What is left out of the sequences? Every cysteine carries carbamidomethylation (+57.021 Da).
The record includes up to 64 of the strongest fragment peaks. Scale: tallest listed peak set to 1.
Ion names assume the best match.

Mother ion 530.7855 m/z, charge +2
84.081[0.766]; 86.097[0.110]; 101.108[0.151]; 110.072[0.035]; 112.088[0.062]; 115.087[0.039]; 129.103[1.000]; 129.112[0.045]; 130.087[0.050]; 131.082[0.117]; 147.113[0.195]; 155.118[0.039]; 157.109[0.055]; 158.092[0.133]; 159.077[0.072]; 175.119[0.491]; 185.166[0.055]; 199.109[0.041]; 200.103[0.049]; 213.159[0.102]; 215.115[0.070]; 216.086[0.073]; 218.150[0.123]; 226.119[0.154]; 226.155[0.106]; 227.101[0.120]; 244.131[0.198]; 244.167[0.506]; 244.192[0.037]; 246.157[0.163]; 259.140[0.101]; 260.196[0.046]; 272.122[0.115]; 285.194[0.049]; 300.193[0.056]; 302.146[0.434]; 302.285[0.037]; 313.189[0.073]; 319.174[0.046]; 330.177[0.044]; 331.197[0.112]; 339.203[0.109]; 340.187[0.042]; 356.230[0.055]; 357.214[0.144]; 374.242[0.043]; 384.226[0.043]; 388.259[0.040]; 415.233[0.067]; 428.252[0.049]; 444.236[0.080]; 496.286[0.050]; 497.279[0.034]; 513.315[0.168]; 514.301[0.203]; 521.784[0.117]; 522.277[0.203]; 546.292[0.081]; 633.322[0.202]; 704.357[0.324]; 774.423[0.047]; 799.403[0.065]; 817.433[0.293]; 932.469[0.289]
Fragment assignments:
147.113,y1+ +K
244.167,y2+ +P
331.197,y3+ +S
546.292,y6+ +GSA
633.322,y7+ +S
704.357,y8+ +A
817.433,y9+ +I
932.469,y10+ +D
244.131,b2+ +KD
357.214,b3+ +I
428.252,b4+ +A
330.177,b7++ +SGS
129.103,y1-H2O+
130.087,y1-NH3+
226.155,y2-H2O+
313.189,y3-H2O+
384.226,y4-H2O+
226.119,b2-H2O+
227.101,b2-NH3+
339.203,b3-H2O+
340.187,b3-NH3+
497.279,b5-H2O+
799.403,b9-H2O+
101.108,a1+
521.784,p-H2O++
522.277,p-NH3++
131.082,int(AS-CO)
159.077,int(AS)
84.081,imm K-NH3
86.097,imm L/I
Plausible peptides:
1. KDIASGSASPK [99%]
Monoisotopic mass: 1059.5560 Da
Precursor error: +0.4 ppm
Share of listed intensity explained: 64%
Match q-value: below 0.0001
From protein: Uncharacterized protein (Esi_0019_0008, D8LH43)
Protein's organism: Ectocarpus siliculosus
Precursor neutral mass: 1059.556 Da
Order not fixed by the main ion series: G6-S7

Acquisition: Species of origin: Ectocarpus siliculosus. Conditions of this sample: strain: Ec32; material: histones from isolated nuclei; extract: acid-extracted histones, SDS-PAGE gel band, protease digest. The proteins underwent trypsin digestion. MS instrument: Q Exactive HF-X | fragmentation: HCD.